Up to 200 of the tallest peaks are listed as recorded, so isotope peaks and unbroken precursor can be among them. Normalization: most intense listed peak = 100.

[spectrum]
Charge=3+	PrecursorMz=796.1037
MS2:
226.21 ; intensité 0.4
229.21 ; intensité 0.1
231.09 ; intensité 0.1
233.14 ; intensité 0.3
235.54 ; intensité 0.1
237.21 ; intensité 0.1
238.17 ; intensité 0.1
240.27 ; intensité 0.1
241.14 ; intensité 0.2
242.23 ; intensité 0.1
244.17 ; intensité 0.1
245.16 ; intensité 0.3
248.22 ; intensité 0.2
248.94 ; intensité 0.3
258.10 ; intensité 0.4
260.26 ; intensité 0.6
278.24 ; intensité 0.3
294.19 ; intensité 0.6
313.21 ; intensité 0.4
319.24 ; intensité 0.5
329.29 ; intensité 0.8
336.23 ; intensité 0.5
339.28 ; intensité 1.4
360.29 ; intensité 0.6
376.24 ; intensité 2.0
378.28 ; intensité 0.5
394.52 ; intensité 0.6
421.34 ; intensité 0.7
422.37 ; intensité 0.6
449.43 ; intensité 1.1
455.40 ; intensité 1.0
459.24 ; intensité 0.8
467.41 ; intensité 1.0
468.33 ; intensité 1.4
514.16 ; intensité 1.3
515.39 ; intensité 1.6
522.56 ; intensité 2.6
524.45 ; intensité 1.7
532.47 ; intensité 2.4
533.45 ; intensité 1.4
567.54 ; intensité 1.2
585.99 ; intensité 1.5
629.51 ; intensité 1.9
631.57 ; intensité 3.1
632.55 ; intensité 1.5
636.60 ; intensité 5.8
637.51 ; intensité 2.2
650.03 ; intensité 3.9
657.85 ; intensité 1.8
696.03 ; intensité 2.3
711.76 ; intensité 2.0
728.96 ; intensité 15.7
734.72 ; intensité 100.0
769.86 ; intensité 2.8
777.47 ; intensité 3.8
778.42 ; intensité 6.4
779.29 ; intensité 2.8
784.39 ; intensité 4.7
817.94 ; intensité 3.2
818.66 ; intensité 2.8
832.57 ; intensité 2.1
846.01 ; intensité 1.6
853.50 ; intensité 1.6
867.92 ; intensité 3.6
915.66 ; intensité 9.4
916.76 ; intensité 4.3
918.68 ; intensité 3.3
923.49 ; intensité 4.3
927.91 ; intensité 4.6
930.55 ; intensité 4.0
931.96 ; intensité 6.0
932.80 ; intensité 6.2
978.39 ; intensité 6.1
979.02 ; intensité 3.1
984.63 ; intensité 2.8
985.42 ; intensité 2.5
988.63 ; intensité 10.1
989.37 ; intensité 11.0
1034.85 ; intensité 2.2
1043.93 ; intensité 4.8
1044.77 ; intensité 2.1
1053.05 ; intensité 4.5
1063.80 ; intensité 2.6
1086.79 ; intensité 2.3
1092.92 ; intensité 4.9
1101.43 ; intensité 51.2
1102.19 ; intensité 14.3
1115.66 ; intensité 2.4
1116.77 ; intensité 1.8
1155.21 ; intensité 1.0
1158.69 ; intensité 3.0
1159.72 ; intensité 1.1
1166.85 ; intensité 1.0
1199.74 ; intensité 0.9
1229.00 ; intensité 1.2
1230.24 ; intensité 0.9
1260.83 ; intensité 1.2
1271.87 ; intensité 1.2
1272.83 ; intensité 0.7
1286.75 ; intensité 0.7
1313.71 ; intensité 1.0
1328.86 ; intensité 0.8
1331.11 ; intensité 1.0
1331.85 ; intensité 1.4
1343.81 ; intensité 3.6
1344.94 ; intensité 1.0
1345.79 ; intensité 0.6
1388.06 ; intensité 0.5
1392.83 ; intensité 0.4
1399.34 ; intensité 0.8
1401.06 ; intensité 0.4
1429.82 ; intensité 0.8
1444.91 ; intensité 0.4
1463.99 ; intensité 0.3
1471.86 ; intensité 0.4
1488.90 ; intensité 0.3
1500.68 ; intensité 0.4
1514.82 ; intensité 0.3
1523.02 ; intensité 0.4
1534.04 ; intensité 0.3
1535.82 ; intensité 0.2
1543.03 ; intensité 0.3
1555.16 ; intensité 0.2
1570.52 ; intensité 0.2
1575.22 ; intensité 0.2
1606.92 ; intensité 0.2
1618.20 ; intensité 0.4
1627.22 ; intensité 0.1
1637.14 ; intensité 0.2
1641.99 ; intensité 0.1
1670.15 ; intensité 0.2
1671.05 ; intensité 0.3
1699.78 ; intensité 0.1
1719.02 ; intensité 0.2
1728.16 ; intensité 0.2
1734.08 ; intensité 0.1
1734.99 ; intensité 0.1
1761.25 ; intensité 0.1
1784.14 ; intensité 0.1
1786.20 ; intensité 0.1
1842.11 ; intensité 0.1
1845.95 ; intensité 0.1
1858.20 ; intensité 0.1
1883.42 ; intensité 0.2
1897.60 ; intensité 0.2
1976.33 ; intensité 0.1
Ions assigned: 532.47 y5, 631.57 y6 +V, 915.66 y9 +NGI, 522.56 y10^2 +K, 1158.69 y11 +D, 817.94 y15^2, 867.92 y16^2 +V, 931.96 y17^2 +E, 988.63 y18^2 +I, 1053.05 y19^2 +Q, 1101.43 y20^2 +P, 734.72 y20^3, 777.47 y21^3 +K, 1115.66 b10, 1343.81 b12 +ID, 1034.85 b19^2, 632.55 y6+i, 916.76 y9+i, 1116.77 b10+i, 1159.72 y11+i, 1344.94 b12+i
Hits:
1. GKPQIEVTFDIDKNGIVNVTAK (99%)
Mods: none; Monoisotopic mass: 2385.2904 Da; Precursor mass error: -0.5 ppm; Source protein: Chaperone protein DnaK (dnaK, A6QHC3); Protein positions: 438-459; Species: Staphylococcus aureus; Measured neutral mass: 2385.289 Da; Stretches of unproven order: T8-D10, N14-I16, N18-V19, T20-K22

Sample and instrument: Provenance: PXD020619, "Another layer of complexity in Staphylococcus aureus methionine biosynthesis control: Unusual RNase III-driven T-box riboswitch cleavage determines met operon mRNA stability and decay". Organism of origin: Staphylococcus aureus subsp. aureus str. Newman. The sample: strain: Newman; material: cells; medium: chemically defined medium without methionine; treatment: methionine addition after methionine deprivation; dose: 10 mM methionine. Proteins were proteolysed with trypsin. Fragments were measured at unit resolution, so match them within 0.5 m/z.